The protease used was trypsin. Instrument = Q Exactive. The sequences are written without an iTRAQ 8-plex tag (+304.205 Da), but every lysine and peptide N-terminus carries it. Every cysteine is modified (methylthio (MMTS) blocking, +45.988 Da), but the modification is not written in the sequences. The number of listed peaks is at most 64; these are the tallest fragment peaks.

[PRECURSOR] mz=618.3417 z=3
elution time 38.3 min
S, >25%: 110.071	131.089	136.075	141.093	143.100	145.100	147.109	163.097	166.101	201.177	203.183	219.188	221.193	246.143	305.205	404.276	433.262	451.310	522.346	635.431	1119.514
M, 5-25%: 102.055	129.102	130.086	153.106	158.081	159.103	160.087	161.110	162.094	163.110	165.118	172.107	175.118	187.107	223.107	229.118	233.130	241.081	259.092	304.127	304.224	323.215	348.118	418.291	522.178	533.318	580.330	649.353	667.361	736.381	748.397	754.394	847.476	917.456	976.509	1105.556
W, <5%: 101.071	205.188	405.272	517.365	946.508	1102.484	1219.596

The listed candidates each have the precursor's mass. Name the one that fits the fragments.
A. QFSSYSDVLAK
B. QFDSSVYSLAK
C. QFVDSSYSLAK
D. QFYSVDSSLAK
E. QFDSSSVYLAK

Result: A, QFSSYSDVLAK. Matches (b and y ions) = 8 for A, 4 for B, 4 for C, 4 for D and 4 for E.

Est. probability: 99%
Ion assignments: Imm-Y = 136.08, tag ion = 305.21, a_1 = 405.27, b_1 = 433.26, y_1 = 451.31, y_2 = 522.35, b_2 = 580.33, y_3 = 635.43, b_3-18 = 649.35, b_3 = 667.36, b_4-18 = 736.38, b_4 = 754.39, b_5 = 917.46, b_7-17 = 1102.48, b_7 = 1119.51